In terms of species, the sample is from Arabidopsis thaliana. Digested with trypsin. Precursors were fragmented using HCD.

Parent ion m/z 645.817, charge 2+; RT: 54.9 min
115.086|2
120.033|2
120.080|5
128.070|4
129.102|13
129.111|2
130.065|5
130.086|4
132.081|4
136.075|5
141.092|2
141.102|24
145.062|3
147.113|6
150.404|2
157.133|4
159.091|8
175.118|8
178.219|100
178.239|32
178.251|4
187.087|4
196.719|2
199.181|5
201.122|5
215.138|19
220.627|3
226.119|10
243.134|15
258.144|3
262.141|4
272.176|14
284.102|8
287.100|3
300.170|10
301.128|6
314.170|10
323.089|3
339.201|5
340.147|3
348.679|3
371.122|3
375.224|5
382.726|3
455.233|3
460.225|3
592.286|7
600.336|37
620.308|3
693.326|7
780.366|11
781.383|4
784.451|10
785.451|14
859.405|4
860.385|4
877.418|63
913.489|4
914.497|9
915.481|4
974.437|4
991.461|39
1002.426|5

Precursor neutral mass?
1289.619 Da; that is (m/z − 1.00728) times 2.

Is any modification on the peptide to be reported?
Yes, the peptide bears carbamidomethylation on C9.

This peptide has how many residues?
Residue count: 11.

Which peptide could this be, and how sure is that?
IWNPSTGSC(cam)LR
Posterior probability: 0.99
Competing matches: n/a

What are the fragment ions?
159.091 [Imm-W], 175.118 [y(1)], 272.176 [a(2)], 300.170 [b(2)], 592.286 [y(5)], 693.326 [y(6)], 780.366 [y(7)], 859.405 [y(8)-H2O], 860.385 [y(8)-NH3], 877.418 [y(8)], 974.437 [y(9)-NH3], 991.461 [y(9)]

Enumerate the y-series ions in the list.
y1, y5, y6, y7, y8 and y9.

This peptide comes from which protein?
(thale cress) hypothetical protein (AT9943_LOCUS11677, A0A7G2EPF5), residues 10 to 20; number of other genes with the same peptide: 3.